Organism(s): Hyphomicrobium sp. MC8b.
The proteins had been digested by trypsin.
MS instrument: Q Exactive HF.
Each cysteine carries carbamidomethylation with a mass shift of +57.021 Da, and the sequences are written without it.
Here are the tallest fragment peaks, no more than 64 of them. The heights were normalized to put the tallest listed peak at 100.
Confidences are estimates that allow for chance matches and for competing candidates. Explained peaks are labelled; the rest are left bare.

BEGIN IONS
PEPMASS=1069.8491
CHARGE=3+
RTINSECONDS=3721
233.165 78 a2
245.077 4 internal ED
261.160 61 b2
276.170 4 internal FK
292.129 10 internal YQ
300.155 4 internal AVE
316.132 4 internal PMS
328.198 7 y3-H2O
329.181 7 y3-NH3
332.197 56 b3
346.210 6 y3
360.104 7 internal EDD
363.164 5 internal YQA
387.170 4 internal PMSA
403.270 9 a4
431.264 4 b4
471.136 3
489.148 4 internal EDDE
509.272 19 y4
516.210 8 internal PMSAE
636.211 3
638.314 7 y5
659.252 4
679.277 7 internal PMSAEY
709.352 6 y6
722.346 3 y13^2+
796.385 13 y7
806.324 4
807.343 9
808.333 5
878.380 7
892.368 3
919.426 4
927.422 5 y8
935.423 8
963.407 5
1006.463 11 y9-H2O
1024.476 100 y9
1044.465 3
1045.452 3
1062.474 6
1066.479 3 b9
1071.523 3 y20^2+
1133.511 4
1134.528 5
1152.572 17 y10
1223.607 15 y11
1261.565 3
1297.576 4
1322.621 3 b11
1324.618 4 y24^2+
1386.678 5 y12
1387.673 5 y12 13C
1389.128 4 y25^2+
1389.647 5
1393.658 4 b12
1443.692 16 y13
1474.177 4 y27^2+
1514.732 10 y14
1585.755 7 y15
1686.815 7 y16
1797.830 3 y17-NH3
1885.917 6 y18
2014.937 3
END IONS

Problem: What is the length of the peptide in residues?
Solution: Residues: 29.

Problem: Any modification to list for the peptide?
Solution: Nope.

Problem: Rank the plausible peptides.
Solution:
1) FIAVEDDEFKQAQTAAGYAKPMSAEYQAK: confident